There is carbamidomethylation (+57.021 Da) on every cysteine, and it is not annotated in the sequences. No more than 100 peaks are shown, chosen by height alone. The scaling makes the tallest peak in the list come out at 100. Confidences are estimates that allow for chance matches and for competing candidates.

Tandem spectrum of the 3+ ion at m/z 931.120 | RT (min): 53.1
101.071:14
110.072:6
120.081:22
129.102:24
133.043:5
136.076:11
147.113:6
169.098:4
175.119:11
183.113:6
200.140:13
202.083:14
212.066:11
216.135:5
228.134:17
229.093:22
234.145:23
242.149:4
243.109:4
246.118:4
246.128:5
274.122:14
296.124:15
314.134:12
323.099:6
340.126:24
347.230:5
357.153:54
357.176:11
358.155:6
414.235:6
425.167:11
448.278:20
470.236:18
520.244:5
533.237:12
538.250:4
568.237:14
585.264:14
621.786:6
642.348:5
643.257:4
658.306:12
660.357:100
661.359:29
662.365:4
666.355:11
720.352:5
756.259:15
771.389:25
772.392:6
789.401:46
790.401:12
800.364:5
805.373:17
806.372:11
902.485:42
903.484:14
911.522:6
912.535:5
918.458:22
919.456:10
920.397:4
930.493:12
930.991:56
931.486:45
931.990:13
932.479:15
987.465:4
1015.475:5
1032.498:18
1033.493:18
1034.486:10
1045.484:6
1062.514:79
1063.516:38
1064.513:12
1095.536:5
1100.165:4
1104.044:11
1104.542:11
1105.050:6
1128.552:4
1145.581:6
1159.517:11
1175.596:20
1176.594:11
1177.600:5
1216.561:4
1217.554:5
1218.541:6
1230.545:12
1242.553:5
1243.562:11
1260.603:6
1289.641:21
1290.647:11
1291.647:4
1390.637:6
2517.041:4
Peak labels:
101.071	immonium Q
120.081	immonium F
129.102	y1-H2O
133.043	immonium C(cam)
147.113	y1
200.140	int(LN-CO)
212.066	b2-NH3
216.135	y2-H2O
228.134	int(LN)
229.093	b2
234.145	y2
242.149	int(QL)
243.109	int(NQ)
246.128	int(IC-CO)
274.122	int(IC)
296.124	int(DPT-H2O)
314.134	int(DPT)
340.126	b3-NH3
347.230	y3
357.153	b3
357.176	int(QLD)
358.155	b3 13C
414.235	int(PTSK)
448.278	y4
470.236	b4
520.244	int(KEDF)
568.237	b5-NH3
585.264	b5
621.786	b11++
642.348	y6-H2O
658.306	int(PTSKED)
660.357	y6
661.359	y6 13C
662.365	y6 13C2
771.389	y7-H2O
772.392	y7-H2O 13C
789.401	y7
790.401	y7 13C
800.364	b14-NH3++
902.485	y8
903.484	y8 13C
1045.484	y9-NH3
1062.514	y9
1063.516	y9 13C
1064.513	y9 13C2
1095.536	y19-NH3++
1104.044	y19++
1104.542	y19++ 13C
1105.050	y19++ 13C2
1175.596	y10
1176.594	y10 13C
1177.600	y10 13C2
1242.553	b11
1289.641	y11
1290.647	y11 13C
1291.647	y11 13C2
Rank 1: NNQLDPTSKEDFLNICIEPDTISK
Match probability: 99%
Modified residues: only the fixed ones; Protein's organism: Homo sapiens; Order not fixed by the main ion series: P6-D11, F12-L13, P19-D20

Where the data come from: Experimental condition: material: SDS-PAGE gel band of immunoprecipitate; treatment: immunoprecipitation with monoclonal antibody; extract: antibody pull-down, in-gel digest. The proteins were cleaved with trypsin. Fragmentation technique: HCD.